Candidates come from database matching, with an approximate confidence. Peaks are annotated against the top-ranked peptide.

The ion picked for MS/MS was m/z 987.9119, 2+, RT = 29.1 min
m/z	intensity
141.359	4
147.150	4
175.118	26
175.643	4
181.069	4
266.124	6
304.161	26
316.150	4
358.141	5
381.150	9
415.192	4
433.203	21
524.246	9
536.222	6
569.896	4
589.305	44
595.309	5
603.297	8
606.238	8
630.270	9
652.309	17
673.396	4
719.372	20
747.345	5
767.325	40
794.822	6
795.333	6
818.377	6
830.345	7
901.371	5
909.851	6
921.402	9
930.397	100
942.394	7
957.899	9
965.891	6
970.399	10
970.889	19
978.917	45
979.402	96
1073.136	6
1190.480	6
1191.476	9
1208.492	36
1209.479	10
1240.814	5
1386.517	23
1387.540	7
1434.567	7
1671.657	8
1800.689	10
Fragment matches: y1+ at 175.118; int. HQ at 266.124; y2+ at 304.161; b3+ at 316.150; int. HQD at 381.150; y3-H2O+ at 415.192; y3+ at 433.203; b5+ at 524.246; y4+ at 589.305; b6+ at 652.309; b7+ at 767.325; y12++ at 794.822; y6+ at 818.377; y13++ at 830.345; y15-H2O++ at 921.402; y15++ at 930.397; prec-H2O++ at 978.917; prec-NH3++ at 979.402; y9-H2O+ at 1190.480; y9-NH3+ at 1191.476; y9+ at 1208.492; b12+ at 1386.517; y11-NH3+ at 1434.567; b14+ at 1671.657; b15+ at 1800.689
Plausible peptides:
- DSLAHQDTC(+57.02)ENDREER (confidence 99%)
PTMs: carbamidomethylation on C9
Calculated monoisotopic mass: 1973.8133 Da
Mass error: -2.1 ppm
Share of listed intensity explained: 76%
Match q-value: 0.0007
Source protein: Ankyrin-2 (Ank2, Q8C8R3)

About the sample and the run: Taxonomy: Mus musculus. Sample details: genotype: wild type. The protein sample was treated with trypsin for digestion. Instrument and fragmentation method: Q Exactive Plus, HCD.